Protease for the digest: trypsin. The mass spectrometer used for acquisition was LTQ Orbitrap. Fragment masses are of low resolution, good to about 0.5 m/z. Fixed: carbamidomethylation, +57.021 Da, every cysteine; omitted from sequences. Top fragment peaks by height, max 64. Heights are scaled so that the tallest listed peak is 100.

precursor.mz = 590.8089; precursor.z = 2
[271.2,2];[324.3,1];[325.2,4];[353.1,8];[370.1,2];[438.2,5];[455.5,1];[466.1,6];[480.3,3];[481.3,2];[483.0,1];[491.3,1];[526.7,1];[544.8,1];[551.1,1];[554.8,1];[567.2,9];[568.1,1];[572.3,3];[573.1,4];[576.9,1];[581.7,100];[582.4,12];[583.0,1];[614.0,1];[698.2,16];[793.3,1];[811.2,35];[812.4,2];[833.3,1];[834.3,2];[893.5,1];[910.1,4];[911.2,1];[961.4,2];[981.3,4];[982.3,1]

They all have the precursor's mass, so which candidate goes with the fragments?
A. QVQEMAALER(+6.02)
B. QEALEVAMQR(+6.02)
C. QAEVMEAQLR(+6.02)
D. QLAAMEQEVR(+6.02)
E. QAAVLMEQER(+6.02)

Best fit: E
A count of matched b and y ions gives 1 for A, 2 for B, 3 for C, 1 for D and 13 for E.

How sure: firm
Assignments:
438.2: y3 +QER(+6.02)
567.2: y4 +E
698.2: y5 +M
811.2: y6 +L
981.3: y8 +AV
370.1: b4
353.1: b4-NH3
466.1: b5-NH3
581.7: precursor-H2O(2+)
568.1: y4 isotope